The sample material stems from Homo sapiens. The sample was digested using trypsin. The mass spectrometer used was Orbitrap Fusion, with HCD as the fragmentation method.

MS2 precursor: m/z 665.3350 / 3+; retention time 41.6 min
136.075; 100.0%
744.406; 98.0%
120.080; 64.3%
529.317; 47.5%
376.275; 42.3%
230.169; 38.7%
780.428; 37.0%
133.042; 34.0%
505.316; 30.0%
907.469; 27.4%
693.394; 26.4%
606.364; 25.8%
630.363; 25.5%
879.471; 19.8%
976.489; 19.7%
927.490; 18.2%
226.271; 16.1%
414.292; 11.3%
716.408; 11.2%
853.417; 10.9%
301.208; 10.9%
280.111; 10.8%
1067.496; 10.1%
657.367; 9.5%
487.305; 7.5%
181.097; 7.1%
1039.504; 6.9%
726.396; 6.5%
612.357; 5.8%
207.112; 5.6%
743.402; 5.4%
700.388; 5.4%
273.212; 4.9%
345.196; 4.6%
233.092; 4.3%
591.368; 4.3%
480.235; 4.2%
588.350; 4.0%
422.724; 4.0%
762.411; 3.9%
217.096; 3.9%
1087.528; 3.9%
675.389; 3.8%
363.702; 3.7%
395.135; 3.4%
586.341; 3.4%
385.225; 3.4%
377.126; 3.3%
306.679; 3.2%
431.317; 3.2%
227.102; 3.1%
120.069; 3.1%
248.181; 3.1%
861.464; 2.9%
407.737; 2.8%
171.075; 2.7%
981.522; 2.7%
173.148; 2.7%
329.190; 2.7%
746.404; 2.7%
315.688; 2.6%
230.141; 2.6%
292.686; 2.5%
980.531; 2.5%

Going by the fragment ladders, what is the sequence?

The precursor is at m/z 665.3350, its charge is 3+, and its neutral mass is 1992.983 Da.

y series, C-terminal residue first, counted from water plus a proton (19.018):
y1 376.275: +357.257 = K(+229.16)
y2 505.316: +129.041 = E
y3 606.364: +101.048 = T
y4 693.394: +87.030 = S
y5 780.428: +87.034 = S
y6 927.490: +147.062 = F
y7 1087.528: +160.038 = C(+57.02)
How far from the last y ion to MH+? 906.46 = a gap that this step does not resolve

Series: b; read from: N-terminus; start: a proton (1.007):
b1 301.208: +300.201 = A with the terminal +229.16
b2 414.292: +113.084 = L/I
b3 529.317: +115.025 = D
b4 630.363: +101.046 = T
b5 744.406: +114.043 = N
b6 907.469: +163.063 = Y
b7 1067.496: +160.027 = C(+57.02)

Spectrum assigned to (+229.16)-ALDTNYC(+57.02)FSSTEK(+229.16) (calc. 1992.987 Da). Note that the steps do not separate L from I.

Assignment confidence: 99%
Fragment assignments:
imm F 120.080
imm C(cam) 133.042
imm Y 136.075
tag ion 230.169
a(1) 273.212
b(1) 301.208
y(1) 376.275
C(+57.02)FS-H2O internal 377.126
C(+57.02)FS internal 395.135
b(2) 414.292
y(2)-H2O 487.305
y(2) 505.316
b(3) 529.317
y(3)-H2O 588.350
y(3) 606.364
b(4)-H2O 612.357
b(4) 630.363
y(4)-H2O 675.389
y(4) 693.394
a(5) 716.408
b(5)-H2O 726.396
b(5) 744.406
y(5)-H2O 762.411
y(5) 780.428
a(6) 879.471
b(6) 907.469
y(6) 927.490
a(7) 1039.504
b(7) 1067.496
y(7) 1087.528